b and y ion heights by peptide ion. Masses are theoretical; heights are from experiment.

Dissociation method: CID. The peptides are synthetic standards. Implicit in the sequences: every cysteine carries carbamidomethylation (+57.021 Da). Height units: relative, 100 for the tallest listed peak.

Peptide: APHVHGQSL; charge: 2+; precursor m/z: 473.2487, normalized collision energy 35
169.097/1 [b2] 203.116/1 [b4(2+)]
219.134/10 [y2] 271.140/1 [y5(2+)]
271.645/1 [b5(2+)] 300.156/1 [b6(2+)]
306.156/3 [b3] 320.674/1 [y6(2+)]
347.193/1 [y3] 364.185/10 [b7(2+)]
389.204/100 [y7(2+)] 404.214/2 [y4]
405.224/3 [b4] 407.701/24 [b8(2+)]
437.730/11 [y8(2+)] 541.273/5 [y5]
542.283/8 [b5] 599.305/2 [b6]
640.341/4 [y6] 727.363/10 [b7]
777.400/5 [y7] 814.395/1 [b8]
874.453/1 [y8]

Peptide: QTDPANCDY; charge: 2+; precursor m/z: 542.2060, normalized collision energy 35
182.081/30 [y1] 230.114/9 [b2]
297.108/23 [y2] 345.140/25 [b3]
442.193/18 [b4] 457.139/80 [y3]
513.230/47 [b5] 571.182/40 [y4]
627.273/100 [b6] 642.219/3 [y5]
739.272/36 [y6] 787.304/36 [b7]
854.299/1 [y7] 902.331/76 [b8]

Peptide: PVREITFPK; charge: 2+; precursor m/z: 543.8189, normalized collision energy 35
197.128/1 [b2] 241.640/1 [b4(2+)]
244.166/39 [y2] 298.182/1 [b5(2+)]
303.186/1 [y5(2+)] 348.706/1 [b6(2+)]
353.230/3 [b3] 367.708/1 [y6(2+)]
391.234/7 [y3] 422.240/3 [b7(2+)]
445.758/2 [y7(2+)] 470.766/5 [b8(2+)]
482.272/4 [b4] 492.282/4 [y4]
495.293/2 [y8(2+)] 595.356/6 [b5]
605.366/3 [y5] 696.404/11 [b6]
734.408/3 [y6] 843.472/100 [b7]
890.509/2 [y7] 940.525/1 [b8]
989.578/1 [y8]

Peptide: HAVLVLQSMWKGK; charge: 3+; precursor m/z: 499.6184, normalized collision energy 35
147.113/1 [y1] 204.134/5 [y2]
209.103/9 [b2] 211.132/2 [b4(2+)]
259.658/1 [y4(2+)] 308.172/5 [b3]
317.208/11 [b6(2+)] 325.178/7 [y5(2+)]
332.229/6 [y3] 368.694/17 [y6(2+)]
381.237/5 [b7(2+)] 421.256/14 [b4]
424.753/19 [b8(2+)] 432.723/10 [y7(2+)]
489.265/16 [y8(2+)] 490.273/43 [b9(2+)]
518.309/32 [y4] 520.324/100 [b5]
538.800/3 [y9(2+)] 583.313/3 [b10(2+)]
595.342/9 [y10(2+)] 633.408/37 [b6]
644.876/37 [y11(2+)] 647.360/2 [b11(2+)]
649.349/23 [y5] 675.871/9 [b12(2+)]
680.394/29 [y12(2+)] 736.381/66 [y6]
761.467/8 [b7] 848.499/10 [b8]
864.440/14 [y7] 977.524/3 [y8]
979.539/2 [b9] 1076.592/1 [y9]
1165.619/2 [b10]

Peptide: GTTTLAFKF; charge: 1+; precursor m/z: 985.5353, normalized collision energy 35
294.181/14 [y2] 361.172/7 [b4]
441.250/70 [y3] 474.256/21 [b5]
512.287/67 [y4] 545.293/41 [b6]
625.371/28 [y5] 692.361/100 [b7]
726.419/26 [y6] 820.456/66 [b8]
827.466/20 [y7] 928.514/2 [y8]

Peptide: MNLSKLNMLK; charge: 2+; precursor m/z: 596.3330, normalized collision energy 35
246.091/41 [b2] 260.197/8 [y2]
344.197/1 [b6(2+)] 359.175/21 [b3]
373.733/4 [y6(2+)] 391.237/9 [y3]
401.218/4 [b7(2+)] 417.249/2 [y7(2+)]
446.207/9 [b4] 466.738/7 [b8(2+)]
473.791/34 [y8(2+)] 505.280/22 [y4]
523.280/8 [b9(2+)] 530.813/62 [y9(2+)]
574.302/35 [b5] 618.364/48 [y5]
687.386/17 [b6] 746.459/34 [y6]
801.429/11 [b7] 833.491/100 [y7]
932.469/22 [b8] 946.575/50 [y8]
1045.553/33 [b9] 1060.618/11 [y9]

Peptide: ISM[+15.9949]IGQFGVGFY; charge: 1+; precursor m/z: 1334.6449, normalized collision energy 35
386.171/1 [y3] 461.243/1 [b4]
485.239/1 [y4] 518.264/1 [b5]
542.261/1 [y5] 646.323/9 [b6]
689.329/18 [y6] 793.391/29 [b7]
817.388/5 [y7] 850.413/14 [b8]
874.409/16 [y8] 949.481/90 [b9]
987.493/15 [y9] 1006.503/24 [b10]
1134.529/15 [y10] 1153.571/100 [b11]
1221.561/5 [y11]

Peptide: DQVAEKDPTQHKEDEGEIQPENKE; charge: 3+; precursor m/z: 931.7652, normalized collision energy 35
276.155/2 [y2] 308.650/1 [y5(2+)]
336.172/2 [b6(2+)] 343.161/5 [b3]
372.680/2 [y6(2+)] 390.198/8 [y3]
414.198/3 [b4] 429.222/1 [y7(2+)]
442.211/3 [b8(2+)] 519.241/3 [y4]
522.254/1 [y9(2+)] 543.241/12 [b5]
616.294/47 [y5] 625.294/5 [b11(2+)]
644.289/2 [y11(2+)] 671.336/5 [b6]
689.341/5 [b12(2+)] 744.352/6 [y6]
753.863/5 [b13(2+)] 772.857/10 [y13(2+)]
786.363/66 [b7] 811.376/28 [b14(2+)]
841.387/9 [y14(2+)] 875.898/23 [b15(2+)]
883.416/14 [b8] 904.408/15 [b16(2+)]
905.416/7 [y15(2+)] 955.940/2 [y16(2+)]
968.930/20 [b17(2+)] 984.463/8 [b9]
986.479/3 [y8] 1004.466/100 [y17(2+)]
1025.472/32 [b18(2+)] 1043.500/17 [y9]
1061.980/13 [y18(2+)] 1089.501/34 [b19(2+)]
1112.522/12 [b10] 1172.543/34 [y10]
1190.549/6 [y20(2+)] 1202.549/15 [b21(2+)]
1226.067/24 [y21(2+)] 1249.581/5 [b11]
1259.570/4 [b22(2+)] 1275.601/8 [y22(2+)]
1287.570/7 [y11] 1339.631/1 [y23(2+)]
1377.676/2 [b12] 1416.613/6 [y12]
1544.708/3 [y13] 1621.745/2 [b14]
1681.766/1 [y14]

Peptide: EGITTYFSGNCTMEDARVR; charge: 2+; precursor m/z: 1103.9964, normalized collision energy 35
401.203/2 [b4] 430.288/2 [y3]
501.326/49 [y4] 502.251/9 [b5]
569.261/3 [y9(2+)] 616.353/8 [y5]
626.282/3 [y10(2+)] 654.793/3 [y11(2+)]
665.314/1 [b6] 698.309/1 [y12(2+)]
745.395/2 [y6] 771.843/10 [y13(2+)]
812.383/2 [b7] 853.375/4 [y14(2+)]
899.415/8 [b8] 954.422/15 [y16(2+)]
956.436/4 [b9] 967.406/24 [b17(2+)]
977.483/1 [y8] 1010.964/8 [y17(2+)]
1016.941/2 [b18(2+)] 1039.475/100 [y18(2+)]
1137.514/1 [y9] 1251.557/3 [y10]
1395.610/1 [y12] 1462.598/1 [b13]
1542.679/3 [y13] 1591.640/3 [b14]
1705.742/1 [y14] 1706.667/15 [b15]
1933.806/2 [b17]

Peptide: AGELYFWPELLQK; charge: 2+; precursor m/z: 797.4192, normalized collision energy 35
258.108/4 [b3] 275.171/2 [y2]
371.193/7 [b4] 388.255/11 [y3]
457.261/1 [y7(2+)] 501.340/3 [y4]
534.256/15 [b5] 612.327/1 [y9(2+)]
630.382/3 [y5] 668.869/2 [y10(2+)]
681.324/40 [b6] 727.435/100 [y6]
733.390/4 [y11(2+)] 761.901/6 [y12(2+)]
867.404/60 [b7] 913.514/79 [y7]
964.456/2 [b8] 1060.583/75 [y8]
1093.499/5 [b9] 1206.583/8 [b10]
1223.646/28 [y9] 1319.667/9 [b11]
1336.730/3 [y10] 1447.726/11 [b12]

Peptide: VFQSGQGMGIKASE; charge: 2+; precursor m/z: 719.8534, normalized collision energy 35
235.092/9 [y2] 247.144/8 [b2]
306.130/9 [y3] 368.189/1 [y7(2+)]
375.203/13 [b3] 434.225/100 [y4]
462.235/9 [b4] 489.240/1 [y10(2+)]
519.256/8 [b5] 532.756/1 [y11(2+)]
547.309/9 [y5] 567.292/2 [b11(2+)]
596.785/85 [y12(2+)] 602.811/30 [b12(2+)]
604.330/55 [y6] 646.327/67 [b13(2+)]
647.315/27 [b6] 670.319/28 [y13(2+)]
704.336/6 [b7] 735.371/9 [y7]
792.392/46 [y8] 835.377/23 [b8]
892.398/8 [b9] 920.451/8 [y9]
977.472/34 [y10] 1005.482/83 [b10]
1064.504/55 [y11] 1133.577/27 [b11]
1192.563/16 [y12] 1204.614/35 [b12]
1291.646/6 [b13] 1339.631/1 [y13]

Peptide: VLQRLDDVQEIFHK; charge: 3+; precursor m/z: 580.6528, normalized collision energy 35
213.160/10 [b2] 216.124/2 [y3(2+)]
249.163/3 [b4(2+)] 284.172/10 [y2]
337.187/5 [y5(2+)] 341.218/7 [b3]
363.219/3 [b6(2+)] 401.216/10 [y6(2+)]
420.732/16 [b7(2+)] 431.240/19 [y3]
450.751/59 [y7(2+)] 470.267/18 [b8(2+)]
497.319/9 [b4] 508.264/21 [y8(2+)]
534.296/26 [b9(2+)] 544.324/39 [y4]
565.777/44 [y9(2+)] 598.817/15 [b10(2+)]
610.404/7 [b5] 622.320/11 [y10(2+)]
655.359/15 [b11(2+)] 673.367/65 [y5]
700.370/15 [y11(2+)] 725.430/26 [b6]
764.399/100 [y12(2+)] 797.423/43 [b13(2+)]
801.425/41 [y6] 820.941/23 [y13(2+)]
840.457/66 [b7] 900.494/13 [y7]
939.526/29 [b8] 1015.521/7 [y8]
1067.584/7 [b9] 1130.548/1 [y9]
1196.627/8 [b10] 1309.711/3 [b11]
1456.779/3 [b12]

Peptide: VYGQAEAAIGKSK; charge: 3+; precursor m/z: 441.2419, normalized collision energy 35
147.113/1 [y1] 210.134/1 [y4(2+)]
234.145/1 [y2] 263.139/8 [b2]
266.676/1 [y5(2+)] 302.195/1 [y6(2+)]
320.160/1 [b3] 337.713/2 [y7(2+)]
362.240/1 [y3] 402.235/1 [y8(2+)]
419.261/3 [y4] 448.219/1 [b4]
501.783/1 [y10(2+)] 519.256/1 [b5]
530.293/100 [y11(2+)] 532.345/2 [y5]
588.306/1 [b12(2+)] 603.382/1 [y6]
611.825/34 [y12(2+)] 648.299/1 [b6]
674.420/1 [y7] 719.336/1 [b7]
790.373/1 [b8] 803.462/1 [y8]
874.499/1 [y9] 903.457/1 [b9]
960.479/1 [b10] 1088.573/1 [b11]

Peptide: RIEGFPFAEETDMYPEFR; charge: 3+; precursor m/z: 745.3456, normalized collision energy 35
226.119/1 [y3(2+)] 270.192/2 [b2]
274.645/3 [y4(2+)] 302.166/1 [b5(2+)]
322.187/4 [y2] 350.692/1 [b6(2+)]
356.177/1 [y5(2+)] 399.235/1 [b3]
421.697/1 [y6(2+)] 424.227/1 [b7(2+)]
451.230/5 [y3] 456.257/1 [b4]
459.745/3 [b8(2+)] 479.210/1 [y7(2+)]
524.267/4 [b9(2+)] 529.734/3 [y8(2+)]
548.283/65 [y4] 588.788/7 [b10(2+)]
594.255/4 [y9(2+)] 603.325/8 [b5]
639.312/17 [b11(2+)] 694.295/1 [y11(2+)]
696.825/20 [b12(2+)] 700.378/5 [b6]
711.346/26 [y5] 762.345/21 [b13(2+)]
767.830/2 [y12(2+)] 816.356/7 [y13(2+)]
842.387/7 [y6] 843.877/100 [b14(2+)]
847.446/2 [b7] 892.403/6 [b15(2+)]
918.401/8 [y15(2+)] 918.483/8 [b8]
956.925/2 [b16(2+)] 957.413/14 [y7]
982.922/1 [y16(2+)] 1030.459/7 [b17(2+)]
1039.464/7 [y17(2+)] 1047.526/4 [b9]
1058.461/7 [y8] 1176.568/1 [b10]
1187.504/3 [y9] 1277.616/2 [b11]
1316.546/2 [y10] 1387.583/1 [y11]
1392.643/1 [b12]